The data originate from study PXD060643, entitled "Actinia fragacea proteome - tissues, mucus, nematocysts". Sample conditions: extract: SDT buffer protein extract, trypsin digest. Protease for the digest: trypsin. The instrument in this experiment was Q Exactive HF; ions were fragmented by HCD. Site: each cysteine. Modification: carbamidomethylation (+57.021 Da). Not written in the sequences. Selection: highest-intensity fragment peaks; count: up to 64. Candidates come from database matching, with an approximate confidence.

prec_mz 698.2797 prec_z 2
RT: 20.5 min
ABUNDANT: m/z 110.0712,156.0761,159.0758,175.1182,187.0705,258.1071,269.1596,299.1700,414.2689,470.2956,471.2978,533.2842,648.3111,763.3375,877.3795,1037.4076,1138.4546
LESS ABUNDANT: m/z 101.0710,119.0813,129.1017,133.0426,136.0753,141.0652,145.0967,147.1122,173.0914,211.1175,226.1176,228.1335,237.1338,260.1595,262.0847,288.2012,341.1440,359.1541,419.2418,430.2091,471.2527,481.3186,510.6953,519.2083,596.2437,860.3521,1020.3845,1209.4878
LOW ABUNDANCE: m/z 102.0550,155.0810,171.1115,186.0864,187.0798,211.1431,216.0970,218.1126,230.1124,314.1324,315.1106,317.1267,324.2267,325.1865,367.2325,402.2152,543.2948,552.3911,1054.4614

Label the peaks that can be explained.
m/z 175.1182: y1
m/z 288.2012: y2
m/z 419.2418: y3
m/z 533.2842: y4
m/z 648.3111: y5
m/z 763.3375: y6
m/z 877.3795: y7
m/z 1037.4076: y8
m/z 519.2083: y8(2+)
m/z 1138.4546: y9
m/z 1209.4878: y10
m/z 187.0705: b2
m/z 258.1071: b3
m/z 359.1541: b4
m/z 402.2152: y3-NH3
m/z 860.3521: y7-NH3
m/z 1020.3845: y8-NH3
m/z 510.6953: y8-NH3(2+)
m/z 596.2437: y10-H2O(2+)
m/z 341.1440: b4-H2O
m/z 159.0758: a2
m/z 230.1124: a3
m/z 145.0967: int AT-CO
m/z 155.0810: int AT-H2O
m/z 173.0914: int AT
m/z 262.0847: int TC
m/z 102.0550: immonium E
m/z 133.0426: immonium C(cam)

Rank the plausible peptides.
GEATCNDDNMLR (confident)

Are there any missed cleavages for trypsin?
Missed sites: 0.

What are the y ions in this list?
y1, y2, y3, y4, y5, y6, y7, y8, y9 and y10.